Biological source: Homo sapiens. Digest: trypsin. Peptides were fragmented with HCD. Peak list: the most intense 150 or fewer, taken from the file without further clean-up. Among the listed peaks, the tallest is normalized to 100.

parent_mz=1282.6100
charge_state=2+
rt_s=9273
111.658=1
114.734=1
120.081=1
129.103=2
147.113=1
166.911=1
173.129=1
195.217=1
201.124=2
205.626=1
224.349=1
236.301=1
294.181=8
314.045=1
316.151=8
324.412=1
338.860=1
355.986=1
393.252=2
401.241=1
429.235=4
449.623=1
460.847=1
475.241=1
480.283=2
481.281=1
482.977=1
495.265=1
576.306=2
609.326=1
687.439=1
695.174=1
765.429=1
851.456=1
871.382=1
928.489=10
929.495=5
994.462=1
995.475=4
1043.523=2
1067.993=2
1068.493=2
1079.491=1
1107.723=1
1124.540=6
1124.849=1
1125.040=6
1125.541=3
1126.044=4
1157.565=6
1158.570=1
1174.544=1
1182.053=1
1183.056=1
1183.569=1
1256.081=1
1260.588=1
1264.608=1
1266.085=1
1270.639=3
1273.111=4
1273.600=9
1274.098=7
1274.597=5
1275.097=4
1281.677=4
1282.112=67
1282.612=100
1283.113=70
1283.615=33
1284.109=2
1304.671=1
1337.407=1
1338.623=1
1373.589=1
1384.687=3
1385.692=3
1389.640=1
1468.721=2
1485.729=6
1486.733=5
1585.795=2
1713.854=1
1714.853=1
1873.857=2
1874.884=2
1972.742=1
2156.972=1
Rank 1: SLDLFNC(+57.02)EVTNLNDYRESVFK with an M+1 precursor
Estimated probability: 0.90
Runners-up: none close
Mods: carbamidomethylation on C7 | Calculated mass: 2562.2061 Da | Share of listed intensity explained: 89% | Cleavages seen: 18 of 20
Annotated peaks:
120.081 → immonium F
129.103 → y1-H2O
147.113 → y1
173.129 → a2
201.124 → b2
294.181 → y2
316.151 → b3
393.252 → y3
401.241 → a4
429.235 → b4
480.283 → y4
576.306 → b5
609.326 → y5
765.429 → y6
928.489 → y7
929.495 → y7 isotope
994.462 → y16(2+)
1043.523 → y8
1067.993 → y17(2+)
1068.493 → y17(2+) isotope
1124.540 → y18(2+)
1125.040 → y18(2+) isotope
1125.541 → y18(2+) 2nd isotope
1126.044 → y18(2+) 3rd isotope
1157.565 → y9
1158.570 → y9 isotope
1182.053 → y19(2+)
1270.639 → y10
1273.111 → precursor-H2O(2+)
1273.600 → precursor-NH3(2+)
1274.098 → precursor-NH3(2+) isotope
1274.597 → precursor-NH3(2+) 2nd isotope
1275.097 → precursor-NH3(2+) 3rd isotope
1282.112 → precursor(2+)
1282.612 → precursor(2+) isotope
1283.113 → precursor(2+) 2nd isotope
1283.615 → precursor(2+) 3rd isotope
1384.687 → y11
1385.692 → y11 isotope
1389.640 → b12-NH3
1468.721 → y12-NH3
1485.729 → y12
1486.733 → y12 isotope
1713.854 → y14
1714.853 → y14 isotope
1873.857 → y15